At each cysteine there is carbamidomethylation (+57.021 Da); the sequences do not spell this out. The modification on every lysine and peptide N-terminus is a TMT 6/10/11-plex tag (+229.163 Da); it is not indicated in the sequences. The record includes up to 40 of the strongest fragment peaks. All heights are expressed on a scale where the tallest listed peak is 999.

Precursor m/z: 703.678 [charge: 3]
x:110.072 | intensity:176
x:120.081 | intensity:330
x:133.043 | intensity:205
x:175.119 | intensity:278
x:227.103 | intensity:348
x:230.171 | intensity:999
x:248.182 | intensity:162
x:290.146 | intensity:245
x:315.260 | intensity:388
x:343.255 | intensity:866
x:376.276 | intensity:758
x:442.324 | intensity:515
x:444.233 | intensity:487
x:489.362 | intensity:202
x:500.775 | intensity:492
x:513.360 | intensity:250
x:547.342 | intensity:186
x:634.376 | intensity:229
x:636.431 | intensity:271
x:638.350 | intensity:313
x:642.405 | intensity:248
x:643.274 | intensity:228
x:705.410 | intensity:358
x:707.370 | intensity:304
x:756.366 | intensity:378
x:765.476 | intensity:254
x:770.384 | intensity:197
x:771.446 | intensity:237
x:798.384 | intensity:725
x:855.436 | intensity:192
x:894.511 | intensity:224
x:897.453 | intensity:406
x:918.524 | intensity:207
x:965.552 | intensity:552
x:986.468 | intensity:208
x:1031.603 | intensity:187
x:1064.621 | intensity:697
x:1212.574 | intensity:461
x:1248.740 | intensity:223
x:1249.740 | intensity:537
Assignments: y1 +R 175.119, y2 +D 290.146, y5 +THD 643.274, y6 +L 756.366, y7 +V 855.436, y8 +M 986.468, y10 +PE 1212.574, b4 638.350, b5 +C 798.384, b6 +V 897.453, a5 770.384, immonium H 110.072, immonium F 120.081, immonium C(cam) 133.043, intact tag 230.171
Call: FFGGCVPEMVLTHDDR, 0.99
Mods: only the fixed ones; Protein: Methionine--tRNA ligase, cytoplasmic (Mars1, D3Z941); Protein positions: 666-681; Observed mass: 2108.012 Da
Further peaks fit a co-eluting peptide: IVAEEFLK/2 at m/z 703.94, with y1 376.276, b2 442.324, y2 489.362, b3 513.360, y3 636.431, b4 642.405, y4 765.476, b5 771.446, y5 894.511, y6 965.552, b7 1031.603, y7 1064.621

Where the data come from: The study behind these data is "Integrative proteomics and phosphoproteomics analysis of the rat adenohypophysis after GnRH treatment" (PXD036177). This one is from Rattus norvegicus. Conditions of this sample: material: adenohypophysis; multiplexed conditions: negative control and GnRH (gonadorelin) treated. Digestion enzyme: trypsin. Precursors were fragmented using HCD; instrument: Q Exactive HF.